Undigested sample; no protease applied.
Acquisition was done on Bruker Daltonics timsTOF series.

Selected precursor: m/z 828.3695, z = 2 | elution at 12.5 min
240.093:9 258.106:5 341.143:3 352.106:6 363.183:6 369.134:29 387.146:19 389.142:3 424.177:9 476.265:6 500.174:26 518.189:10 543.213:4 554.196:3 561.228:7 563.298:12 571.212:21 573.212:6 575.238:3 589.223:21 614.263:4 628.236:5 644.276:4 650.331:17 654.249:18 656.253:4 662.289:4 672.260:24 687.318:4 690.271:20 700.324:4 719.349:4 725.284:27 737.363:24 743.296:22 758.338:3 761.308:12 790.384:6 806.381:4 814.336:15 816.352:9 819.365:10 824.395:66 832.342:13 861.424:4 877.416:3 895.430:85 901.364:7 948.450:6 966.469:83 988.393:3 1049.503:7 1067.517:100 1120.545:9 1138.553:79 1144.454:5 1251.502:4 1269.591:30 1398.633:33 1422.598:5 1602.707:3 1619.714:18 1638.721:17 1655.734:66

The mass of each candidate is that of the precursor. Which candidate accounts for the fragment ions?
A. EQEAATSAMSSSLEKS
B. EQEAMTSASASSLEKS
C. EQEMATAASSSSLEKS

C
Matches (b and y ions) = 10 for A, 13 for B and 20 for C.

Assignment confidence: secure
Annotation: b2-18 (240.093), b2 (258.106), y3 (363.183), b3-18 (369.134), b3 (387.146), int. QEM (389.142), y4 (476.265), b4-18 (500.174), b4 (518.189), a5 (561.228), y5 (563.298), b5-18 (571.212), b5 (589.223), y6 (650.331), b6-18 (672.260), b6 (690.271), y7-18 (719.349), y7 (737.363), b7-18 (743.296), b7 (761.308), y8-18 (806.381), b8-18 (814.336), precursor-18^2 (819.365), y8 (824.395), b8 (832.342), y9-18 (877.416), y9 (895.430), b9-18 (901.364), y10-18 (948.450), y10 (966.469), b10-18 (988.393), y11-18 (1049.503), y11 (1067.517), y12-18 (1120.545), y12 (1138.553), y13 (1269.591), y14 (1398.633), b14 (1422.598), precursor (1655.734)